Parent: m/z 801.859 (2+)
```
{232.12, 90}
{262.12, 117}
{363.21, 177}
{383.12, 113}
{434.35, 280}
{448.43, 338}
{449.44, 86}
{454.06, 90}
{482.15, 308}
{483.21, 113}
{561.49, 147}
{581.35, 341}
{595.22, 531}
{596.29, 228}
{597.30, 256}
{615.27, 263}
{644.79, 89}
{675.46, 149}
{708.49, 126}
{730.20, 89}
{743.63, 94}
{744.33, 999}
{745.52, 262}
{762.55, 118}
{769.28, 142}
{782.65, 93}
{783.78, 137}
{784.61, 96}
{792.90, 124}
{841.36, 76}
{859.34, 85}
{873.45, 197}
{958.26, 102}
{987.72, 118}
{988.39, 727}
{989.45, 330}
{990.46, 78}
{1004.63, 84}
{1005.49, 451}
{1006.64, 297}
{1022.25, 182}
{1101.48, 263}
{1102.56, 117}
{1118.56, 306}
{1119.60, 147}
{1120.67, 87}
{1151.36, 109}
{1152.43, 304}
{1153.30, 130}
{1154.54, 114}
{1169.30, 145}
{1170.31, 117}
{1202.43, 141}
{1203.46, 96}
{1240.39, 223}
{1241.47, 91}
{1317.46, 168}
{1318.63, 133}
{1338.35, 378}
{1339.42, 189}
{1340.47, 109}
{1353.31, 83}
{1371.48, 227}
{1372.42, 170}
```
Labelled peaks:
232.12: y2 +GR
363.21: y3 +M
434.35: y4 +A
581.35: y5 +F
744.33: y6 +Y
873.45: y7 +Q(+0.98)
988.39: y8 +D
1101.48: y9 +I
1202.43: y10 +T
1317.46: y11 +D
615.27: b6
730.20: b7 +D
859.34: b8 +Q(+0.98)
1022.25: b9 +Y
1169.30: b10 +F
1240.39: b11 +A
1371.48: b12 +M
383.12: b4-H2O
597.30: b6-H2O
841.36: b8-H2O
1151.36: b10-H2O
1152.43: b10-NH3
792.90: parent-H2O 2+
745.52: y6 13C
989.45: y8 13C
1102.56: y9 13C
1153.30: b10-NH3 13C
1170.31: b10 13C
1203.46: y10 13C
1241.47: b11 13C
1318.63: y11 13C
1372.42: b12 13C
Ranked matches:
  DGLDTIDQ(+0.98)YFAMGR, 0.99
Modifications: deamidation on Q8
Elemental formula: C69H103N17O25S
Theoretical neutral mass: 1601.7032 Da
Bond coverage: 10 of 13
From protein: 5-methyltetrahydropteroyltriglutamate--homocysteine S-methyltransferase (LEL_09810, A0A162LFQ0)
Protein positions: 86-99
Observed mass: 1601.703 Da

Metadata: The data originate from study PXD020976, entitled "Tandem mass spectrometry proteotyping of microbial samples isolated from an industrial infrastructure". Proteins were digested with trypsin. The spectra were recorded on LTQ Orbitrap. Expect fragment mass errors of up to 0.5 m/z.